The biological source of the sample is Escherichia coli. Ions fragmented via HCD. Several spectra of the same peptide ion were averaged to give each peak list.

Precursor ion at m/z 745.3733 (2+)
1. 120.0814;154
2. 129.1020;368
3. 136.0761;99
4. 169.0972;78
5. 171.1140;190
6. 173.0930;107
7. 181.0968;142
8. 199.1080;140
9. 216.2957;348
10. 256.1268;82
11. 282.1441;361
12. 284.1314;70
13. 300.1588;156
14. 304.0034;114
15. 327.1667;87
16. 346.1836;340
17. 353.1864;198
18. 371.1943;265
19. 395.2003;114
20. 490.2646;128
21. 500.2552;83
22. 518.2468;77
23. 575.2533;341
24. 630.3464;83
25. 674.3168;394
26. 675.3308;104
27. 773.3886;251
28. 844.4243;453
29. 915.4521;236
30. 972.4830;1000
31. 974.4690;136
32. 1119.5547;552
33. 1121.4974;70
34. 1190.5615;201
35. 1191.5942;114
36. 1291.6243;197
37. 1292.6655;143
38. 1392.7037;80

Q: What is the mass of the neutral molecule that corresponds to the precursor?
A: 1488.732 Da, the result of (m/z minus 1.00728) times 2.

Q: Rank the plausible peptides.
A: PTTAFGAAVVGGDNGR
Reliability: near certain

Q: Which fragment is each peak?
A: 346.1836 is y3+ | 575.2533 is y6+ | 674.3168 is y7+ | 773.3886 is y8+ | 844.4243 is y9+ | 915.4521 is y10+ | 1119.5547 is y12+ | 1190.5615 is y13+ | 1291.6243 is y14+ | 1392.7037 is y15+ | 199.1080 is b2+ | 300.1588 is b3+ | 371.1943 is b4+ | 518.2468 is b5+ | 972.4830 is b11+ | 181.0968 is b2-H2O+ | 282.1441 is b3-H2O+ | 353.1864 is b4-H2O+ | 500.2552 is b5-H2O+ | 171.1140 is a2+ | 490.2646 is a5+ | 173.0930 is int(TA) | 120.0814 is immonium F | 675.3308 is y7+ M+1